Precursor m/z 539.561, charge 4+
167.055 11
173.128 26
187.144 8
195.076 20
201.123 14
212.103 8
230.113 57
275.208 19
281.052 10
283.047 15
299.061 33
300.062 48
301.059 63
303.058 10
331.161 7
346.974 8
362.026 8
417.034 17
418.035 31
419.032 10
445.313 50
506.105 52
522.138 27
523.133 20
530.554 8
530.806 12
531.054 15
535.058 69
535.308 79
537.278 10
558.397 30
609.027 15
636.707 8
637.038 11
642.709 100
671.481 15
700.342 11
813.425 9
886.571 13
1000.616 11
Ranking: {"TQTVQAHYILNGGTLLGLKK": 0.90}
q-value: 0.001
Neutral mass: 2154.215 Da
Termini: one end was not made by the enzyme
Order not shown by the fragments: T1-Q2, V4-L10, G12-T14, G17-L18
Identified fragments:
- internal TV-CO, 173.128
- internal TV, 201.123
- b2-H2O, 212.103
- b2, 230.113
- y2, 275.208
- b3, 331.161
- y4, 445.313
- precursor-H2O++++, 535.058
- precursor-NH3++++, 535.308
- y5, 558.397
- y17+++, 609.027
- y18+++, 642.709
- y6, 671.481
- y9, 886.571
- y10, 1000.616

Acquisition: Conditions of this sample: material: plasma. The sample was digested using trypsin. Fragment ions were generated by HCD.